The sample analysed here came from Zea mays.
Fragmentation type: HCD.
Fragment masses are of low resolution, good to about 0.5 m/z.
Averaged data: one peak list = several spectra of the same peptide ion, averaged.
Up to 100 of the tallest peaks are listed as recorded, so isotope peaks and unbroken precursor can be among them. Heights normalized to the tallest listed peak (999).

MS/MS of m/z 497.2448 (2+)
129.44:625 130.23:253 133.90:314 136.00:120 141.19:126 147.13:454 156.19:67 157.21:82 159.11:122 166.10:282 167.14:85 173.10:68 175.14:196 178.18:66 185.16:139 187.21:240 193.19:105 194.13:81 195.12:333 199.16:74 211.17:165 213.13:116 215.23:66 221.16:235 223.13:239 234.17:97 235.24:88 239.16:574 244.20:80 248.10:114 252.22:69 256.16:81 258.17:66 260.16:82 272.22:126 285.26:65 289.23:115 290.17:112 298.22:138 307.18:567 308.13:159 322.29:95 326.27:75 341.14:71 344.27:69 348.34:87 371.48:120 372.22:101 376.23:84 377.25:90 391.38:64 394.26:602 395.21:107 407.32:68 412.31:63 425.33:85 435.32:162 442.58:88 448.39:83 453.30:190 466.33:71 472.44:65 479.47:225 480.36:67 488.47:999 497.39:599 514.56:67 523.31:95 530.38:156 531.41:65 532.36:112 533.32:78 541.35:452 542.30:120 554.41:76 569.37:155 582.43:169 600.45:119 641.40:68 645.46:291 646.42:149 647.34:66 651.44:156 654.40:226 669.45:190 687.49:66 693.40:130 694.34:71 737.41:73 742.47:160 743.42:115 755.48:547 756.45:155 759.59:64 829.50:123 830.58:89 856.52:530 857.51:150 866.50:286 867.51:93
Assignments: [(147.13, "y1 +K"), (307.18, "y2 +C(+57.02)"), (394.26, "y3 +S"), (541.35, "y4 +F"), (654.40, "y5 +L"), (755.48, "y6 +T"), (856.52, "y7 +T"), (239.16, "b2 +HT"), (453.30, "b4 +TL"), (600.45, "b5 +F"), (687.49, "b6 +S"), (289.23, "y2-H2O"), (376.23, "y3-H2O"), (377.25, "y3-NH3"), (523.31, "y4-H2O"), (737.41, "y6-H2O"), (221.16, "b2-H2O"), (322.29, "b3-H2O"), (435.32, "b4-H2O"), (211.17, "a2"), (488.47, "p-H2O^2"), (395.21, "y3 isotope"), (542.30, "y4 isotope"), (756.45, "y6 isotope"), (857.51, "y7 isotope")]
Rank 1: HTTLFSC(+57.02)K (confident, 99%)
Modified residues: carbamidomethylation on C7; Formula: C43H68N12O13S; Explained intensity: 41%; Bonds covered: 7 of 7; Order taken from the database: none